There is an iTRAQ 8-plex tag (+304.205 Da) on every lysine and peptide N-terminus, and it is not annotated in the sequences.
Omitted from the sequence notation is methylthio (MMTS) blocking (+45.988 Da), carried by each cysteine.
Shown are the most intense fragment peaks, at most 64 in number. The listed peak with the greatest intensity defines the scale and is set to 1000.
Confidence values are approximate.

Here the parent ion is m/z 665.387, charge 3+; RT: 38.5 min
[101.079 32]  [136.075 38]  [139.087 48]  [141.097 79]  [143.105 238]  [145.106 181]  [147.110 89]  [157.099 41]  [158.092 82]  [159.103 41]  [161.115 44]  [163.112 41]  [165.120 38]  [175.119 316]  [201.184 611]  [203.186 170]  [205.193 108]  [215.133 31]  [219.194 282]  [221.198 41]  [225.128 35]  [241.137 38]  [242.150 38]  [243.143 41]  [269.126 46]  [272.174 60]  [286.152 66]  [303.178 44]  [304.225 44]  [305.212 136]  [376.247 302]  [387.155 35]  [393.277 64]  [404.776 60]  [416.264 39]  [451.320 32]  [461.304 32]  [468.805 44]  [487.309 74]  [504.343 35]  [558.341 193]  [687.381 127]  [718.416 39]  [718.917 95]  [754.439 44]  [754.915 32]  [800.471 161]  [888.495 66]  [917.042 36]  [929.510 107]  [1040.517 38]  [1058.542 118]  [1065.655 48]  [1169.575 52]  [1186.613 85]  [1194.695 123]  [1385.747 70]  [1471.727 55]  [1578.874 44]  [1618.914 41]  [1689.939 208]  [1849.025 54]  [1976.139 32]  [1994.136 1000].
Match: AKQEELEAALQR 99%
Modifications: only the fixed ones
Intensity explained: 36%
Bonds covered: 11 of 11
From protein: Keratin, type II cytoskeletal 7 (KRT7, P08729)
Organism: Homo sapiens
Measured neutral mass: 1993.139 Da
Residues whose order the peaks leave open: none
Ions assigned: 158.092 (y1-NH3) | 175.119 (y1) | 286.152 (y2-NH3) | 303.178 (y2) | 305.212 (cleaved tag) | 376.247 (b1) | 387.155 (int(QEE)) | 404.776 (b2 2+) | 416.264 (y3) | 468.805 (b3 2+) | 558.341 (y5) | 687.381 (y6) | 718.917 (b7 2+) | 754.439 (b8 2+) | 800.471 (y7) | 929.510 (y8) | 1040.517 (y9-H2O) | 1058.542 (y9) | 1065.655 (b4) | 1169.575 (y10-NH3) | 1186.613 (y10) | 1194.695 (b5) | 1578.874 (b9) | 1618.914 (y11)

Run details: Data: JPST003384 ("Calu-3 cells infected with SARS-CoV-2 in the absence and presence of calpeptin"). The sample analysed here came from Homo sapiens. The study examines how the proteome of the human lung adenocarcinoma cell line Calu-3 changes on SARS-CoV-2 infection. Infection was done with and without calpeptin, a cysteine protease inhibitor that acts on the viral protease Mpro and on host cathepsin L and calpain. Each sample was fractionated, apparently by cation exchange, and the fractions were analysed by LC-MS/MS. Sample conditions: strain: Calu-3; material: cells. Digestion protease: trypsin. Data acquired on TripleTOF 5600.